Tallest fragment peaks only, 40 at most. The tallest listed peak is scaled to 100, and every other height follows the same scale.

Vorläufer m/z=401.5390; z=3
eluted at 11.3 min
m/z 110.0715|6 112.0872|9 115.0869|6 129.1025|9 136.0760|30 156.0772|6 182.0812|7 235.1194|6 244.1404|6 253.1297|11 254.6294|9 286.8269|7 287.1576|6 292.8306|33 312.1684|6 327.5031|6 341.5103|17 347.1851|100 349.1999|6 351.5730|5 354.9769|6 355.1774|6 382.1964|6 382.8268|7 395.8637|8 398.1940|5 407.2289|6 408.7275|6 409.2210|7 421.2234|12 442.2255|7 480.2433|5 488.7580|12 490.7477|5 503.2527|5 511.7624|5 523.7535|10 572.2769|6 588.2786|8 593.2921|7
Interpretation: RSQSRSRYY [0.85]; something else [0.15]
Formula: C50H79N19O16
Calculated mass: 1201.5952 Da
Precursor mass error: -0.0 ppm
Bond coverage: 4 of 8
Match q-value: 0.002
Protein: Sperm protamine P1 (PRM1, P04553)
Protein positions: 8-16
Protein's organism: Homo sapiens
Precursor neutral mass: 1201.595 Da
Specificity: one end was not made by the enzyme
Order not fixed by the main ion series: Q3-R5, S6-Y8
Assigned peaks:
- imm(R-NH3), 112.0872
- imm(Y), 136.0760
- y1, 182.0812
- b2, 244.1404
- precursor-NH3+++, 395.8637
- b7-NH3++, 421.2234
- y7++, 480.2433
- y8++, 523.7535
- y4, 588.2786

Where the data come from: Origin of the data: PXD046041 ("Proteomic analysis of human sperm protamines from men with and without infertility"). Derived from Homo sapiens. Digestion: chymotrypsin. The measurements were made on Orbitrap Fusion Lumos.